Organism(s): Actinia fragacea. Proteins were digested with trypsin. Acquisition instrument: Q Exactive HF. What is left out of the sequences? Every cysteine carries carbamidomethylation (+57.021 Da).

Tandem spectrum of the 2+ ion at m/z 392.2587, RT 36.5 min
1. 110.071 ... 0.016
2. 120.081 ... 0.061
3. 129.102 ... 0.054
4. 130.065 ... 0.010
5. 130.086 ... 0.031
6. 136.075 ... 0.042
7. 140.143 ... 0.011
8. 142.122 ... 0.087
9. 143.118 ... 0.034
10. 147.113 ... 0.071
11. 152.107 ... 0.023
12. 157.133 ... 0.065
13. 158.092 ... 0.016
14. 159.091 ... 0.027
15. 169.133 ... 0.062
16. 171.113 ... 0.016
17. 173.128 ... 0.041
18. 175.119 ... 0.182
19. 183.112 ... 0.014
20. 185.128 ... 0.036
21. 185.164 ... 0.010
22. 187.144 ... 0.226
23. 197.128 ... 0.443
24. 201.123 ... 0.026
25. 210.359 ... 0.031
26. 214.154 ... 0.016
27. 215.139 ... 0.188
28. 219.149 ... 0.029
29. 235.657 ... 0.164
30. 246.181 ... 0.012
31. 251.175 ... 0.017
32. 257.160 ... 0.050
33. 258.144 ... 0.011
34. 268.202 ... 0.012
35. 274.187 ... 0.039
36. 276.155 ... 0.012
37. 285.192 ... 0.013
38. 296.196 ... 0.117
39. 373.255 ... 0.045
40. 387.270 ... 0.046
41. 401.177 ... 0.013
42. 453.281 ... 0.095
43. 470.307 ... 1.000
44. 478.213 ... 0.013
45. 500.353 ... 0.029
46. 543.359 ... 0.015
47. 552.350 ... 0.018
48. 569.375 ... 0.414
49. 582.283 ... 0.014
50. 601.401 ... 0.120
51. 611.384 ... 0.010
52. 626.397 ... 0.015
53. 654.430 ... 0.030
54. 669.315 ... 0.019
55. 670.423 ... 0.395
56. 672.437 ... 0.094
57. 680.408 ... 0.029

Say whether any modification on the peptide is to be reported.
Negative.

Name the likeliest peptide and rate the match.
ITVPVVR
Certainty: almost certain

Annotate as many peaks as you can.
y1-NH3 (158.09); int(TV-CO) (173.13); y1 (175.12); int(TV-H2O) (183.11); a2 (187.14); b2-H2O (197.13); int(TV) (201.12); b2 (215.14); y4^2+ (235.66); y2-NH3 (257.16); y2 (274.19); y5^2+ (285.19); b3-H2O (296.20); y3 (373.26); y4-NH3 (453.28); y4 (470.31); y5-NH3 (552.35); y5 (569.38); y6 (670.42)